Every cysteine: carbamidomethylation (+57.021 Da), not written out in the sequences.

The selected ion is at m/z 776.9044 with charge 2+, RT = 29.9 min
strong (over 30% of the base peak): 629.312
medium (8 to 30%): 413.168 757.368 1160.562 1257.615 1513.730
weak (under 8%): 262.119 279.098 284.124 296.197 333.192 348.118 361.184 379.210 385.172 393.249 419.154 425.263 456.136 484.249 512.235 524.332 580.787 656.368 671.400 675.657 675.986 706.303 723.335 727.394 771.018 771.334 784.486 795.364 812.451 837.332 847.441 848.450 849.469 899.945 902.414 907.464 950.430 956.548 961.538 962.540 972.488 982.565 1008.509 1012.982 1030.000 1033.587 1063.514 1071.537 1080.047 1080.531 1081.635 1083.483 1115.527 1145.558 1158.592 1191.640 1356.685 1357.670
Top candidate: VPVPPLLMETDADR - 0.99
Elemental formula: C68H113N17O22S
Calculated monoisotopic mass: 1551.7967 Da
Precursor error: -1.6 ppm
Share of listed intensity explained: 47%
Precursor neutral mass: 1551.794 Da
Order taken from the database: V1-P2, E9-D11, A12-R14
Matched peaks: 361.184 y3; 706.303 y6; 837.332 y7; 950.430 y8; 1063.514 y9; 1160.562 y10; 580.787 y10++; 1257.615 y11; 629.312 y11++; 1356.685 y12; 296.197 b3; 393.249 b4

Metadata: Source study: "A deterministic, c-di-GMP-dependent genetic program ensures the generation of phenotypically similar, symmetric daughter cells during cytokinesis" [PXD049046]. The sample under study is from Myxococcus xanthus. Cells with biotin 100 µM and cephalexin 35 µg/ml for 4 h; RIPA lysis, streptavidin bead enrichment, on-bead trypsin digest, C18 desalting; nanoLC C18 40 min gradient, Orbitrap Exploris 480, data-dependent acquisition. The proteins had been digested by trypsin. Measured on Orbitrap Exploris 480 (HCD).